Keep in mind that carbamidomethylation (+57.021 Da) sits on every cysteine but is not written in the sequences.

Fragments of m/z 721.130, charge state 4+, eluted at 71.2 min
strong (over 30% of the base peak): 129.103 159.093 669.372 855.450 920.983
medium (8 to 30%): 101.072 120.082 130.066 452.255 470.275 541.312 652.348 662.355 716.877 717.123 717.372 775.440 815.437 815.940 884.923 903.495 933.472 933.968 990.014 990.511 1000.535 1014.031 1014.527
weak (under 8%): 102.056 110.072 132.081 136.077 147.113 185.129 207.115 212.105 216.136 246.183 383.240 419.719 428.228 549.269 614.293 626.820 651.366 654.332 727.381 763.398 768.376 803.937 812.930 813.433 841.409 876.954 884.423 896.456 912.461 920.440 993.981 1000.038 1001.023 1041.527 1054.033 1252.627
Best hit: FSKGEILQIVNREDPNWWQASHVK 99%
PTMs: none | Matched intensity: 82% | From protein: Protein PALS2 (PALS2, Q9NZW5) | Protein's organism: Homo sapiens | Measured neutral mass: 2880.491 Da | Residues the ladder does not order: F1-E5, V10-D14, P15-N16
Peak assignments:
101.07 Imm-Q
102.06 Imm-E
110.07 Imm-H
120.08 Imm-F
129.10 y1-H2O
147.11 y1
159.09 Imm-W
207.12 a2
212.11 internal-PN
216.14 internal-SK
246.18 y2
383.24 y3
419.72 y7-NH3²⁺
428.23 y7²⁺
452.26 b8²⁺
470.28 y4
541.31 y5
549.27 b5
626.82 y10²⁺
651.37 y6-H2O
652.35 y6-NH3
662.36 b6
669.37 y6
716.88 prec-NH3⁴⁺
717.12 prec-NH3⁴⁺ 13C
717.37 prec-NH3⁴⁺ 13C2
775.44 b7
815.44 b14²⁺
815.94 b14²⁺ 13C
855.45 y7
903.50 b8
912.46 b23³⁺
920.98 b16²⁺
933.47 y15²⁺
933.97 y15²⁺ 13C
990.01 y16²⁺
990.51 y16²⁺ 13C
1014.03 b17²⁺
1014.53 b17²⁺ 13C
1041.53 y8
1054.03 y17²⁺
1252.63 y10

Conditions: Sample: Homo sapiens. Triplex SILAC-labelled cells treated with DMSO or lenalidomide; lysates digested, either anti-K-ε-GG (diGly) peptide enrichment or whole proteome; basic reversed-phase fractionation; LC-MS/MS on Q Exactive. Conditions of this sample: extract: whole proteome; method: triplex SILAC (light/medium/heavy), basic reversed-phase fractionation, Q Exactive; silac mix: light DMSO, medium lenalidomide 1 uM, heavy lenalidomide 10 uM; fraction: 22. The peptides result from digestion with trypsin. The fragmentation method was HCD.